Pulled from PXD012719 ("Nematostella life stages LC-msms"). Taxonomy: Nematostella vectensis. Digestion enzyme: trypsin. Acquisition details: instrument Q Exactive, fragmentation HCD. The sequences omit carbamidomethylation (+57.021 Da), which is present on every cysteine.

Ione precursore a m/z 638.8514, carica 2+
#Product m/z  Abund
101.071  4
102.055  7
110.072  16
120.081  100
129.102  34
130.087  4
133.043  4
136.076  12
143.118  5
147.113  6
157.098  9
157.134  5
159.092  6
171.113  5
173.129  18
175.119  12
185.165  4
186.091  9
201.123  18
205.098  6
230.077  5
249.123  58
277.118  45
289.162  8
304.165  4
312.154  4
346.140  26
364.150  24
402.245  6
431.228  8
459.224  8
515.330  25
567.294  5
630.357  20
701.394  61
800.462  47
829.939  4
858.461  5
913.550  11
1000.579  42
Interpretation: FESLVADLINR, 99%
Chemical formula: C57H93N15O18
Calculated monoisotopic mass: 1275.6823 Da
Mass error: +4.7 ppm
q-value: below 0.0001
Protein: Stress-70 protein, mitochondrial (NEMVEDRAFT_v1g86017, A7RLN7)
Position in protein: 310-320
Observed mass: 1275.688 Da
Stretches of unproven order: F1-E2
Assignments:
120.081  immonium F
701.394  y6
249.123  a2
800.462  y7
277.118  b2
1000.579  y9
346.140  b3-H2O
515.330  y4
364.150  b3
630.357  y5
201.123  SL internal
173.129  SL-CO internal
175.119  y1
913.550  y8
289.162  y2
459.224  b4-H2O
102.055  immonium E
402.245  y3
171.113  VA internal
143.118  VA-CO internal